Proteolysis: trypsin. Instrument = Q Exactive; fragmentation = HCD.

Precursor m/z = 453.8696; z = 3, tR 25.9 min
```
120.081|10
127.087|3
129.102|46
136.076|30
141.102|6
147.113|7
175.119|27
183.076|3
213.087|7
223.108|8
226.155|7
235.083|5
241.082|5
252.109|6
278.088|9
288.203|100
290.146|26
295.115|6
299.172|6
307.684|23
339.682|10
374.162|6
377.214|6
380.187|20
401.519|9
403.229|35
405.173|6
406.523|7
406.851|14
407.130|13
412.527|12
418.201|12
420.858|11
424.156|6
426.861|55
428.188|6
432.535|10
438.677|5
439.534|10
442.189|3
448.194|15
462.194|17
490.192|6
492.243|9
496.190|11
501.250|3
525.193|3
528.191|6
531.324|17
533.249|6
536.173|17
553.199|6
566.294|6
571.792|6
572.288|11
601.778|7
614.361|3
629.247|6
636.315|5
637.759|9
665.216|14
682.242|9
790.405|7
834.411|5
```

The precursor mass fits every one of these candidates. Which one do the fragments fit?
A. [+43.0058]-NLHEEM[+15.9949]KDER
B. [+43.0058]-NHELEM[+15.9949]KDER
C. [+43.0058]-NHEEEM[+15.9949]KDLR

Candidate C. Matches among the b and y ions: 2 for A, 5 for B and 11 for C.

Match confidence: fairly high
Peaks accounted for: 288.203 is y2; 403.229 is y3; 175.119 is y1; 307.684 is y5-64^2; 531.324 is y4; 536.173 is b4-17; 448.194 is prec-17^3; 665.216 is b5-17; 407.130 is b3-17; 339.682 is y5^2; 432.535 is prec-64^3; 278.088 is b2-17; 682.242 is b5; 401.519 is y9^3; 601.778 is y9^2; 424.156 is b3; 528.191 is b8-17^2; 553.199 is b4; 533.249 is y8^2; 295.115 is b2; 614.361 is y5-64; 525.193 is HEEE internal; 501.250 is y8-64^2